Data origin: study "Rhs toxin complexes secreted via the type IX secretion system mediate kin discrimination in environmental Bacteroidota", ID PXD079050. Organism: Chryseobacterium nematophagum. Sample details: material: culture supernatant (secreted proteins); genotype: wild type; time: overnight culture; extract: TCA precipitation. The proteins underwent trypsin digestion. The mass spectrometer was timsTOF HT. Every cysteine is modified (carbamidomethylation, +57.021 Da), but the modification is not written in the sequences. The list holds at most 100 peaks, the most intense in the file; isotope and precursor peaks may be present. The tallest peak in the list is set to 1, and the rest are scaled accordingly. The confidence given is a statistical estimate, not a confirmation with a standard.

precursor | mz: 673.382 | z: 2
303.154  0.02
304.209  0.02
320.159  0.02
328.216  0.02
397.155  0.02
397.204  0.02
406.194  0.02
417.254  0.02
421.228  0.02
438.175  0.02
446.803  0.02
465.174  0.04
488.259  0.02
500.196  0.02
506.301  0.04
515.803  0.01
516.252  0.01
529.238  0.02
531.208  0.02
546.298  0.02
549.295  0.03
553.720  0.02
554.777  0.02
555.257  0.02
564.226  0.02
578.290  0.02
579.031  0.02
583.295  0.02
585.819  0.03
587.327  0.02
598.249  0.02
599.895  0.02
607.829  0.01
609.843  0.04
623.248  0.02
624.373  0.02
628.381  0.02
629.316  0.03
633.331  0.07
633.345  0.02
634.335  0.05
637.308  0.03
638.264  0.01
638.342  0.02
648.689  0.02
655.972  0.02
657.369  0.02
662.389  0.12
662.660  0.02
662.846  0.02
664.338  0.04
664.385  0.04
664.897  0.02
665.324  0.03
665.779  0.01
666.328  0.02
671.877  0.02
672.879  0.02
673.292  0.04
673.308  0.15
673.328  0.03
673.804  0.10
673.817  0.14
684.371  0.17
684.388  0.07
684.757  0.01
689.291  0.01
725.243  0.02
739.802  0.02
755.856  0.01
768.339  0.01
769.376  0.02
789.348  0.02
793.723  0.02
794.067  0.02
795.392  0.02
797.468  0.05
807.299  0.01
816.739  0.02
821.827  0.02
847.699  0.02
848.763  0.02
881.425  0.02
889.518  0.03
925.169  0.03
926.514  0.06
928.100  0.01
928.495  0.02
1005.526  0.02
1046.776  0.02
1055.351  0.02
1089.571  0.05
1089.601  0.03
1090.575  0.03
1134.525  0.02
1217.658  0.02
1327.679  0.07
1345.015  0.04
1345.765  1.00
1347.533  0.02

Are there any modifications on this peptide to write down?
No, nothing to report.

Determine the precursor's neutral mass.
The neutral mass is 1344.749 Da, from (m/z − 1.00728) × 2.

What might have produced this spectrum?
KKYEIPGIGGQR, 99%

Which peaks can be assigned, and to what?
1345.765  precursor
684.371  y7
662.389  b5
926.514  y9
797.468  y8
1089.571  y10
664.385  precursor-H2O++
549.295  b4
1090.575  y10 iso1
1217.658  y11
587.327  y6

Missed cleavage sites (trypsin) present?
Total missed: 2 (after K1 and K2).

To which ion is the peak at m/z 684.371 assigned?
That peak, m/z 684.371, is y7: the last 7 residues (PGIGGQR), charge 1+.